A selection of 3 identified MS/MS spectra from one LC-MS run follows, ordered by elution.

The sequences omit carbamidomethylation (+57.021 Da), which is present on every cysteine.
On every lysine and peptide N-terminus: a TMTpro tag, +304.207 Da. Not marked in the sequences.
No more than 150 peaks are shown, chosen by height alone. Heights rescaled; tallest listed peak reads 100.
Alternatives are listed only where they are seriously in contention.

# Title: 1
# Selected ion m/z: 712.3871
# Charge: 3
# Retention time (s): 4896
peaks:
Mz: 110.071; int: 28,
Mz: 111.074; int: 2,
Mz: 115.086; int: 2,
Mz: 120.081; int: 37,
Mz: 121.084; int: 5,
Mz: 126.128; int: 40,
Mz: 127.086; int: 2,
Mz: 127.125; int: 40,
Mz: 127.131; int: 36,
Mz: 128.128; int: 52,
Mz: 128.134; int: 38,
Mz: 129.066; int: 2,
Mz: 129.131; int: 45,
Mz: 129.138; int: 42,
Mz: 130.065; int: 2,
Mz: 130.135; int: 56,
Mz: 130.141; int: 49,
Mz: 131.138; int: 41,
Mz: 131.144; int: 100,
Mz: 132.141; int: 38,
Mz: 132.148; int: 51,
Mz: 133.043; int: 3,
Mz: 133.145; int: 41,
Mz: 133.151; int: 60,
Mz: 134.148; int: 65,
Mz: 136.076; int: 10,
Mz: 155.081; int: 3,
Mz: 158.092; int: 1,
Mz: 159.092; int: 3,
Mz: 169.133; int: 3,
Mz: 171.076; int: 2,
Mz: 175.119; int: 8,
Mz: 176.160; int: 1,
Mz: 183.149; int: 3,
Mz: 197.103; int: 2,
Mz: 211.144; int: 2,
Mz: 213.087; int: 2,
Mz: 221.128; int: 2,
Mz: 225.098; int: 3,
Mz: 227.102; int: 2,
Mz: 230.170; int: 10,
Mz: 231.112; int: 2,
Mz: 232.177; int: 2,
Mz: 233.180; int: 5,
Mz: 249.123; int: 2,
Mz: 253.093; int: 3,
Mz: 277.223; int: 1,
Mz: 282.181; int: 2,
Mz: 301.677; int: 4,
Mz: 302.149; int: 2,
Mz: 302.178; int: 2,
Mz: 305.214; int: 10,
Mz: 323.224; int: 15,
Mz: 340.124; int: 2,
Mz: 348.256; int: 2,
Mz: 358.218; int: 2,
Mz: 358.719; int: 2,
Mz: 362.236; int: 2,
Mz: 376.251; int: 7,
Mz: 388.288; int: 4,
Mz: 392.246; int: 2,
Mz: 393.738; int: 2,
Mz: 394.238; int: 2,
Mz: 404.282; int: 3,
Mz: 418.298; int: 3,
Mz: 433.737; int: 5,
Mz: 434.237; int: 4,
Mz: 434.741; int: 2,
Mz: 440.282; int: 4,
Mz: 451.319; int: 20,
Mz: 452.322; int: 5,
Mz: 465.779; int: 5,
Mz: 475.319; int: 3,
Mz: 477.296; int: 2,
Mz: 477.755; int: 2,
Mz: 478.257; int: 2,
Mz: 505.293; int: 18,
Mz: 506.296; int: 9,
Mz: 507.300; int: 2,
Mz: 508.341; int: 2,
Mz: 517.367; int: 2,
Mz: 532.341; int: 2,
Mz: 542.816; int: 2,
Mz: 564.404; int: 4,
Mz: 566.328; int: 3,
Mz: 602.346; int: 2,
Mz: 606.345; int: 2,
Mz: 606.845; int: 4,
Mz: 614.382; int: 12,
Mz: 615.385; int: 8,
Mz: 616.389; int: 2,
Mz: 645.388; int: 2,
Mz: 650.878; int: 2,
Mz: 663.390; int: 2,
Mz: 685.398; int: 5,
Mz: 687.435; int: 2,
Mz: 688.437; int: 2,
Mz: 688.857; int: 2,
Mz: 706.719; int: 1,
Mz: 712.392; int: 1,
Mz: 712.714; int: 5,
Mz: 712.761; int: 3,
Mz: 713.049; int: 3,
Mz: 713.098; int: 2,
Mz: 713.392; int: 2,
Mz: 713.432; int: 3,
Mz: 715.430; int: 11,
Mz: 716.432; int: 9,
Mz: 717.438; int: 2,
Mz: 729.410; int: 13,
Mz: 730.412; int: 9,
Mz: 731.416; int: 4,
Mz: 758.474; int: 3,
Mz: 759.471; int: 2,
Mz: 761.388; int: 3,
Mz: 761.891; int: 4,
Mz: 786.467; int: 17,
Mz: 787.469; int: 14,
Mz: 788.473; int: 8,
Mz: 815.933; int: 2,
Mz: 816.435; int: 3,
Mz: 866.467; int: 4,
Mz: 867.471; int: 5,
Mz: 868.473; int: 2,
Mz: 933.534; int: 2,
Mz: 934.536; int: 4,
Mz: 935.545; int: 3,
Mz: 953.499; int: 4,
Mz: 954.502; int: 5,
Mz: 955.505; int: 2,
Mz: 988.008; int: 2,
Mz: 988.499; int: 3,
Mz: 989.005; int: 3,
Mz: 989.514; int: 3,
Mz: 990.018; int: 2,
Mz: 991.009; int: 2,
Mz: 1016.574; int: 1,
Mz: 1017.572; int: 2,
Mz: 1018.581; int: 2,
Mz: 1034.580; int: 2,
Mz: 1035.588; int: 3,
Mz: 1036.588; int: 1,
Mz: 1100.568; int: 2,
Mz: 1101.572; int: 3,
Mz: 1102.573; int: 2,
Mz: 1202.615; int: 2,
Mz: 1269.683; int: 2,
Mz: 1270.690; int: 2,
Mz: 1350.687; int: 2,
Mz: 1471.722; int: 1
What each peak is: Imm-H (110.071), Imm-H M+1 (111.074), Imm-F (120.081), Imm-F M+1 (121.084), reporter ion (126.128), reporter ion (127.125), reporter ion (127.131), reporter ion (128.128), reporter ion (128.134), reporter ion (129.131), reporter ion (129.138), reporter ion (130.135), reporter ion (130.141), reporter ion (131.138), reporter ion (131.144), reporter ion (132.141), reporter ion (132.148), reporter ion (133.145), reporter ion (133.151), reporter ion (134.148), Imm-Y (136.076), int PL-CO (183.149), int SH-CO (197.103), int PL (211.144), int FT-CO (221.128), int SH (225.098), int EP (227.102), int FT-H2O (231.112), int FT (249.123), int HD (253.093), int PLA (282.181), whole tag (305.214), int SHD (340.124), a1 (348.256), b1 (376.251), y4++ (433.737), y4++ M+1 (434.237), y4++ M+2 (434.741), y1 (451.319), y1 M+1 (452.322), a2 (477.296), b2 (505.293), b2 M+1 (506.296), b2 M+2 (507.300), b3 (602.346), y2 (614.382), y2 M+1 (615.385), y2 M+2 (616.389), a4 (687.435), a4 M+1 (688.437), b4 (715.430), b4 M+1 (716.432), b4 M+2 (717.438), y3 (729.410), y3 M+1 (730.412), y3 M+2 (731.416), a5 (758.474), a5 M+1 (759.471), b5 (786.467), b5 M+1 (787.469), b5 M+2 (788.473), y4 (866.467), y4 M+1 (867.471), y4 M+2 (868.473), b6 (933.534), b6 M+1 (934.536), b6 M+2 (935.545), y5 (953.499), y5 M+1 (954.502), y5 M+2 (955.505), b7-H2O (1016.574), b7-H2O M+1 (1017.572), b7-H2O M+2 (1018.581), b7 (1034.580), b7 M+1 (1035.588), b7 M+2 (1036.588), y6 (1100.568), y6 M+1 (1101.572), y6 M+2 (1102.573)
Peptide matches:
  AEPLAFTFSHDYK isolated at M+1, 0.99
Elemental formula: C88[13C]14H150N18[15N]4O27
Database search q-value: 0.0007

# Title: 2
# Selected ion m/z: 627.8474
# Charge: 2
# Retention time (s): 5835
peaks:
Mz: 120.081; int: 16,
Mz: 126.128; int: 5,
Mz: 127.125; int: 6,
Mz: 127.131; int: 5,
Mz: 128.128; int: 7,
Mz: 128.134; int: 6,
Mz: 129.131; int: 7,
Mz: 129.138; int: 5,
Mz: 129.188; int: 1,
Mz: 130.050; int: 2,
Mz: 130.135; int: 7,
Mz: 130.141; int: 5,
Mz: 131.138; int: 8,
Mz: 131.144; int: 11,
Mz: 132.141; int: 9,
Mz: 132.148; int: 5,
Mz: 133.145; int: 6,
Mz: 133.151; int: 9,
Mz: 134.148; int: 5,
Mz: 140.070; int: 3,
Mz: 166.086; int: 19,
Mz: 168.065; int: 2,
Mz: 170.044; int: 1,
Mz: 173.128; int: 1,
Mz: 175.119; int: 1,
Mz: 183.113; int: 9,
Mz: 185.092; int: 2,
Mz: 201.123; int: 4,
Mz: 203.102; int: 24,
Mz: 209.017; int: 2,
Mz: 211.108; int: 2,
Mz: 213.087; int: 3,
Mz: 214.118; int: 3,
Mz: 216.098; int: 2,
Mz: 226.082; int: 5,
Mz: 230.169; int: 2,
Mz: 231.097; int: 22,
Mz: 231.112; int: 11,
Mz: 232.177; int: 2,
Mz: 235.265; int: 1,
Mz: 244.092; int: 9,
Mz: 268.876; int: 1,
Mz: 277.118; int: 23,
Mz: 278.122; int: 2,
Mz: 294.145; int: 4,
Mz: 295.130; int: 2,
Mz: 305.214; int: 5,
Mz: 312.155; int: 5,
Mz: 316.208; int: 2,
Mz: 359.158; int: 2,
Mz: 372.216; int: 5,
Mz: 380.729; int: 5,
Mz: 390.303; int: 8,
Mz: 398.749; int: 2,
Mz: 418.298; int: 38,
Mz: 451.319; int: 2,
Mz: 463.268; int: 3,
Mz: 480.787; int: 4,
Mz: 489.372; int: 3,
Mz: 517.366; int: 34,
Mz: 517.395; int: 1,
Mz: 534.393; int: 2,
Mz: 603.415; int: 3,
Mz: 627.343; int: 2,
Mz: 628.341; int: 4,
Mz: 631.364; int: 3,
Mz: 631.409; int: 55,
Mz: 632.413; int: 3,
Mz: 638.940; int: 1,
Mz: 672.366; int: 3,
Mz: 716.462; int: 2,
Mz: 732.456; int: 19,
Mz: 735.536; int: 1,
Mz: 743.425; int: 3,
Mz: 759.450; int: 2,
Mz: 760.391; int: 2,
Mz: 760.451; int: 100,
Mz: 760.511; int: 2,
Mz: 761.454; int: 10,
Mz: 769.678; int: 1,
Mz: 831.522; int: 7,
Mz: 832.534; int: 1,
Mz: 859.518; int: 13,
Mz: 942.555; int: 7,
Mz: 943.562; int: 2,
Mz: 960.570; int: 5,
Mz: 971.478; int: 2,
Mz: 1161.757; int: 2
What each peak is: Imm-F (120.081), reporter ion (126.128), reporter ion (127.125), reporter ion (127.131), reporter ion (128.128), reporter ion (128.134), reporter ion (129.131), reporter ion (129.138), reporter ion (130.135), reporter ion (130.141), reporter ion (131.138), reporter ion (131.144), reporter ion (132.141), reporter ion (132.148), reporter ion (133.145), reporter ion (133.151), reporter ion (134.148), y1 (166.086), int VT-CO (173.128), int VT-H2O (183.113), int VT (201.123), int TE-CO (203.102), int TE-H2O (213.087), int VN (214.118), int NE-CO (216.098), int NE-H2O (226.082), int TE (231.097), int NE (244.092), y2-H2O (277.118), y2-H2O M+1 (278.122), y2 (295.130), whole tag (305.214), a1 (390.303), b1 (418.298), a2 (489.372), b2 (517.366), a3 (603.415), b3 (631.409), b3 M+1 (632.413), a4 (732.456), b4-NH3 (743.425), b4 (760.451), b4 M+1 (761.454), a5 (831.522), b5 (859.518), b6-H2O (942.555), b6-H2O M+1 (943.562), b6 (960.570)
Peptide matches:
  LVNEVTEF, 0.99
Elemental formula: C51[13C]7H92N10[15N]2O18
Mass error: -2.0 ppm
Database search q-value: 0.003

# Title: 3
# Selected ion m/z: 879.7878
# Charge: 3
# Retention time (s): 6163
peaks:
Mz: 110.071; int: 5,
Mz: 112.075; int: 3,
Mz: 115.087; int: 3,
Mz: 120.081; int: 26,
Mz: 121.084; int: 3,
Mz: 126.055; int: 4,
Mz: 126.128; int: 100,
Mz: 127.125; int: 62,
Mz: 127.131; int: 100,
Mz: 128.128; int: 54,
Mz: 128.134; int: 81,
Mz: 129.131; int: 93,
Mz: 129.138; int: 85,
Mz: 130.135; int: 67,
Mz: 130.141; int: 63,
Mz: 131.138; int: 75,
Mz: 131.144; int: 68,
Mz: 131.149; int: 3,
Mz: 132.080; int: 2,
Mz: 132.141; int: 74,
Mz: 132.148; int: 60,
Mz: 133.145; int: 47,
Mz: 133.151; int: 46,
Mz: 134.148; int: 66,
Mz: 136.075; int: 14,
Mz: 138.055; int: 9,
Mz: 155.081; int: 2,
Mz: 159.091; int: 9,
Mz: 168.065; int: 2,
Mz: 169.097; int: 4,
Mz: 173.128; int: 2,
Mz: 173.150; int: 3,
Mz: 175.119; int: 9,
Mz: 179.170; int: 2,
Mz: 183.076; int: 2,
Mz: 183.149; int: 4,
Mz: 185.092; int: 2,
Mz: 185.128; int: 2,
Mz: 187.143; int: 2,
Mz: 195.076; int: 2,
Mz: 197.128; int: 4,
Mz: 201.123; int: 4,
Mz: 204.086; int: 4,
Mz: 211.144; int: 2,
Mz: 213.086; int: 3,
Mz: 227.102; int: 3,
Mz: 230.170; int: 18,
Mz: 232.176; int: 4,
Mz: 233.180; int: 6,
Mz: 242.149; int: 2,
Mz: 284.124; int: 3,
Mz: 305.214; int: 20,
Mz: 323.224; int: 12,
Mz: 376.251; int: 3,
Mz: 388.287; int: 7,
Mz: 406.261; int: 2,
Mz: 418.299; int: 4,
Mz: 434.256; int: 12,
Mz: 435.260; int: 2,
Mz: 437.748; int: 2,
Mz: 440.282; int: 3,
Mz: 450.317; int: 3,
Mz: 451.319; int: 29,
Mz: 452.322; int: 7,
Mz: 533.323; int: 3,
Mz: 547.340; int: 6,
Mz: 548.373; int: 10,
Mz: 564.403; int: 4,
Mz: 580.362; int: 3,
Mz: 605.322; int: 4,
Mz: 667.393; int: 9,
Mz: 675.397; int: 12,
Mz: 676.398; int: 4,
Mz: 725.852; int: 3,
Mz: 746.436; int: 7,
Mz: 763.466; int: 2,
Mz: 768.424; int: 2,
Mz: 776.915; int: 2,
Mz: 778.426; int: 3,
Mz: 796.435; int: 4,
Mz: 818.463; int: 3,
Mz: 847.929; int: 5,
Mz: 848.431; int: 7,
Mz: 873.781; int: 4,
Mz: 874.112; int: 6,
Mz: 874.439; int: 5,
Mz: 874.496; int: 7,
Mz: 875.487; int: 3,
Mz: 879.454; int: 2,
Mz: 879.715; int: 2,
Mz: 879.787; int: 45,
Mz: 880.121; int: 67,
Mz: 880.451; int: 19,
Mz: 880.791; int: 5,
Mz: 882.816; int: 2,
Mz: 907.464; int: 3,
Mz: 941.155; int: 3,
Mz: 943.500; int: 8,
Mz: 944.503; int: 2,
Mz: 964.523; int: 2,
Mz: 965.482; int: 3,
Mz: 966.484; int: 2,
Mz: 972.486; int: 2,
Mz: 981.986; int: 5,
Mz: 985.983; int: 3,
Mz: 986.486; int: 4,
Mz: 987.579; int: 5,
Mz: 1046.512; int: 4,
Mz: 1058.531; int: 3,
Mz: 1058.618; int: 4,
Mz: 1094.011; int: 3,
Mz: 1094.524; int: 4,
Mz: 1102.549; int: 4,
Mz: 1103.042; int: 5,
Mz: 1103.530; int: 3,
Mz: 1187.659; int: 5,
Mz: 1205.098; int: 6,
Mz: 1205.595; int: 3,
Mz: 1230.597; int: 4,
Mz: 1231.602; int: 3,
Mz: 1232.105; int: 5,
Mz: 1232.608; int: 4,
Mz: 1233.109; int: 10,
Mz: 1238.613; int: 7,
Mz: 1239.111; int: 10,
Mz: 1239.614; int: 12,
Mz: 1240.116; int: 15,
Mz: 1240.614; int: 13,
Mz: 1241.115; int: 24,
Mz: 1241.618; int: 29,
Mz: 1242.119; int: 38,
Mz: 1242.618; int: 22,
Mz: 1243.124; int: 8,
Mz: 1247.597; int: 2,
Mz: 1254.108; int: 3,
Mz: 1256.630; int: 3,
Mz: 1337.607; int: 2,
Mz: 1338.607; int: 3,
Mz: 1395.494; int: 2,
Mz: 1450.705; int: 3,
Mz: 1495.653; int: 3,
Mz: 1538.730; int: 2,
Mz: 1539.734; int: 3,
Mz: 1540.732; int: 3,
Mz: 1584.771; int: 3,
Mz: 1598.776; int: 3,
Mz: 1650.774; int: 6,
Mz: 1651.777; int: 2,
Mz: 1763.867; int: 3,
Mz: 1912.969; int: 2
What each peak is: Imm-F (120.081), Imm-F M+1 (121.084), reporter ion (126.128), reporter ion (127.125), reporter ion (127.131), reporter ion (128.128), reporter ion (128.134), reporter ion (129.131), reporter ion (129.138), reporter ion (130.135), reporter ion (130.141), reporter ion (131.138), reporter ion (131.144), reporter ion (131.149), reporter ion (132.141), reporter ion (132.148), reporter ion (133.145), reporter ion (133.151), reporter ion (134.148), whole tag (305.214), a1 (406.261), b1 (434.256), b1 M+1 (435.260), y1 (451.319), y1 M+1 (452.322), b2 (547.340), y2 (580.362), y3 (667.393), b3 (675.397), b3 M+1 (676.398), y9++ (725.852), b4 (746.436), y4-H2O (778.426), y4 (796.435), precursor-H2O+++ (873.781), precursor-H2O+++ M+1 (874.112), precursor-H2O+++ M+2 (874.439), b5 (874.496), precursor+++ (879.787), precursor+++ M+1 (880.121), precursor+++ M+2 (880.451), precursor+++ M+3 (880.791), y5 (943.500), y5 M+1 (944.503), y14++ (981.986), b6 (987.579), y6 (1058.531), b7 (1058.618), y16++ (1102.549), y16++ M+1 (1103.042), b8 (1187.659), y8 (1337.607), y8 M+1 (1338.607), y9 (1450.705), y11 (1650.774), y11 M+1 (1651.777), y12 (1763.867)
Peptide matches:
  ELQAQIAELQEDFESEK + a sodium ion in place of a proton (+21.982 Da) (site open), 0.90

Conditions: Source species: Homo sapiens. Digestion of the proteins employed trypsin. For these measurements the instrument was Orbitrap Exploris 480 and fragmentation was done by HCD.